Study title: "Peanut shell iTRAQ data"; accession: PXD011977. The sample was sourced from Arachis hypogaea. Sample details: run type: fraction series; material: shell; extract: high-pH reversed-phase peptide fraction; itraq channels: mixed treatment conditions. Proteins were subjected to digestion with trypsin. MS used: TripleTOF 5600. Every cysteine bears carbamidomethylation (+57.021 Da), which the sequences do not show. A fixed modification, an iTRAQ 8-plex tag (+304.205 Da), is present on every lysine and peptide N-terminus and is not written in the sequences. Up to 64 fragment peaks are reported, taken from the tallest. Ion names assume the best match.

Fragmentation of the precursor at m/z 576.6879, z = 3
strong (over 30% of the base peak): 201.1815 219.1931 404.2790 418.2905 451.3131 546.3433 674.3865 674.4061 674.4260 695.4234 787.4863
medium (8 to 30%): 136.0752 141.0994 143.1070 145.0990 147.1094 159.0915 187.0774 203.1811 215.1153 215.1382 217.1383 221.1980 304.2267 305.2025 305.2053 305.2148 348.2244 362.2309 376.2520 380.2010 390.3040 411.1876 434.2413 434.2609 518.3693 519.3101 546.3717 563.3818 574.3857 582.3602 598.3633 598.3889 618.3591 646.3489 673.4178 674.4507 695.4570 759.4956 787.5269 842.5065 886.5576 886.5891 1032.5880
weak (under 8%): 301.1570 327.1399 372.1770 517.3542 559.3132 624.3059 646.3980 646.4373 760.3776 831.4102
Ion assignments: 418.2905 b1 | 451.3131 y1 | 674.4061 b3 | 546.3433 b2 | 695.4234 y3 | 787.4863 b4 | 598.3889 y2 | 842.5065 y4 | 519.3101 y6-NH3(2+) | 886.5576 b5 | 348.2244 y3(2+) | 390.3040 a1 | 518.3693 a2 | 759.4956 a4
Match: LQQLVFPFK - 0.99
Modifications: only the fixed ones | Calculated mass: 1727.0595 Da | Mass error: -10.2 ppm | Explained intensity: 38% | Bonds covered: 8 of 8 | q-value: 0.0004 | From protein: allene-oxide cyclase (Ahy_B05g076496, A0A444Z3D7) | Neutral mass: 1727.042 Da | Order not fixed by the main ion series: none